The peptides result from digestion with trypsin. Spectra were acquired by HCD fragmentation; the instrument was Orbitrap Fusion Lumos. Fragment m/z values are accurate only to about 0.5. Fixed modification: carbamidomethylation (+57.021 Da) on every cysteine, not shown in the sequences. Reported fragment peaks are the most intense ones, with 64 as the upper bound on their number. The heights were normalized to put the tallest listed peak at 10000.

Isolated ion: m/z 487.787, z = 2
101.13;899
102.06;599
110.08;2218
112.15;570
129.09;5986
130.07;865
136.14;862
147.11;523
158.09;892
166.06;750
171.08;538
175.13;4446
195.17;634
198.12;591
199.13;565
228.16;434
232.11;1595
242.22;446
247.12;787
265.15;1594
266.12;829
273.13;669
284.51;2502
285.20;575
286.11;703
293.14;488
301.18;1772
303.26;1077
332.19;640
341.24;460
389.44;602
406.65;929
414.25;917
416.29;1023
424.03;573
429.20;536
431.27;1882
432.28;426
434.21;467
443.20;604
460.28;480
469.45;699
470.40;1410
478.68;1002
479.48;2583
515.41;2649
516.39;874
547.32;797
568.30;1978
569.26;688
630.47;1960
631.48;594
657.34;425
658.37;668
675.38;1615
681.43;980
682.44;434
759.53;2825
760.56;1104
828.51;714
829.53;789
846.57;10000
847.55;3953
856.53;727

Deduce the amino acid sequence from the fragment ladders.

Precursor (2+) at m/z 487.787: neutral mass 973.559 Da.

y ions: C-terminus first, starting mass water plus a proton (19.018):
y1 175.13: +156.11 = R
y2 303.26: +128.13 = K/Q
y3 416.29: +113.03 = L/I
y4 515.41: +99.12 = V
y5 630.47: +115.06 = D
y6 759.53: +129.06 = E
y7 846.57: +87.04 = S
From the last y ion up to MH+: 128.00 = K/Q

Assigned peptide KSEDVLKR, theoretical mass 973.556 Da. The steps do not tell L from I or K from Q, so the letters chosen there are not shown by the ladders.

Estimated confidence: almost certain
Ion assignments:
- y1, 175.13
- y2, 303.26
- y3, 416.29
- y4, 515.41
- y5, 630.47
- y6, 759.53
- y7, 846.57
- b4, 460.28
- y1-NH3, 158.09
- y2-H2O, 285.20
- y7-H2O, 828.51
- y7-NH3, 829.53
- b2-H2O, 198.12
- b4-NH3, 443.20
- a1, 101.13
- precursor-H2O++, 478.68
- y4 isotope, 516.39
- y5 isotope, 631.48
- y6 isotope, 760.56
- y7 isotope, 847.55